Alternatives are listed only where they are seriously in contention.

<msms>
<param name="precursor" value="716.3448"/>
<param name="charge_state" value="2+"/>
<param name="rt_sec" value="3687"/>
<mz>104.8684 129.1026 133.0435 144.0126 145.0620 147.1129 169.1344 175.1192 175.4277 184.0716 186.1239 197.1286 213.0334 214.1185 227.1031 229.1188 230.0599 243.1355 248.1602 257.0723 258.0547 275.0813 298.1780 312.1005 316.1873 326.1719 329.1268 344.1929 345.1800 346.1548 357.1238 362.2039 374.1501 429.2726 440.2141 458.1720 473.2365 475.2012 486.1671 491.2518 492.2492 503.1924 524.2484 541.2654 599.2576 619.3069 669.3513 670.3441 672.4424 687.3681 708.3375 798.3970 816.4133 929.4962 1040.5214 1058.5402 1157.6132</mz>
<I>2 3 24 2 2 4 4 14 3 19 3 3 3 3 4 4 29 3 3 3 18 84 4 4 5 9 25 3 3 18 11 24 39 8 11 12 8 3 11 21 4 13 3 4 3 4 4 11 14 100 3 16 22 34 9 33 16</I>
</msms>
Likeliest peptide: C[+57.0215]NVELEPVENTK
Conf.: 0.99
Could also be: none found
Chemical formula: C59H98N16O23S
Calculated mass: 1430.6711 Da
Backbone bonds with an ion: 9 of 11
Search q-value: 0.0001
From protein: Sucrose synthase (SHCRBa_119_B13_R_140, A0A059Q181)
Position in protein: 354-365
Observed mass: 1430.675 Da
Peaks accounted for:
687.3681: y6
275.0813: b2
374.1501: b3
929.4962: y8
1058.5402: y9
133.0435: a1
362.2039: y3
816.4133: y7
491.2518: y4
346.1548: a3
258.0547: b2-NH3
798.3970: y7-H2O
1157.6132: y10
503.1924: b4
670.3441: y6-NH3
486.1671: b4-NH3
440.2141: internal PVEN
357.1238: b3-NH3
1040.5214: y9-H2O
326.1719: internal EPV
473.2365: y4-H2O
669.3513: y6-H2O
541.2654: internal PVENT
147.1129: y1
229.1188: internal VE
227.1031: internal EP
169.1344: internal PV-CO
257.0723: b2-H2O
248.1602: y2
344.1929: y3-H2O
186.1239: internal NV-CO
197.1286: internal PV
475.2012: a4
129.1026: y1-H2O
214.1185: internal NV
243.1355: internal EL
345.1800: y3-NH3

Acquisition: The proteins underwent trypsin digestion. The measurements were made on Q Exactive.